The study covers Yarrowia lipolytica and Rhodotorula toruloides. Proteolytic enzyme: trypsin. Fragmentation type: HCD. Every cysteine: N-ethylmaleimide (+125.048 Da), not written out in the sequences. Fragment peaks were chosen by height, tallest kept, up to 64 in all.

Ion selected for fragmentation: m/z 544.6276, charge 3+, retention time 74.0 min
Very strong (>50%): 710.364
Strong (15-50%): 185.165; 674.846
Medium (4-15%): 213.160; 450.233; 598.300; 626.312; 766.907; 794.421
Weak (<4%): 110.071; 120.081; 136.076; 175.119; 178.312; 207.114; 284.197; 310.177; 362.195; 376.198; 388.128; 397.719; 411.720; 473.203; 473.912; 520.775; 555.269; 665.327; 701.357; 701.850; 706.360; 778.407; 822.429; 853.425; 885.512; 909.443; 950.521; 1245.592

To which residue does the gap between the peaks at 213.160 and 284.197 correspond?
Delta = 71.037; match: alanine (A) (residue mass 71.037).

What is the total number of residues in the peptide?
13 residues.

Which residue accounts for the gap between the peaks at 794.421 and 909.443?
Delta = 115.022; match: aspartate (D) (residue mass 115.027).

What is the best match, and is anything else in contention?
VIAPWRDPVFFER
Match confidence: 0.99
Next best: none found

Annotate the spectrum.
{"710.364": "y11^2", "674.846": "y10^2", "185.165": "a2", "766.907": "y12^2", "213.160": "b2", "450.233": "y10^3", "794.421": "y6", "626.312": "y9^2", "598.300": "y4", "120.081": "imm(F)", "175.119": "y1", "284.197": "b3", "473.912": "y11^3", "701.850": "y11-NH3^2", "555.269": "int. PWRD", "701.357": "y11-H2O^2", "909.443": "y7"}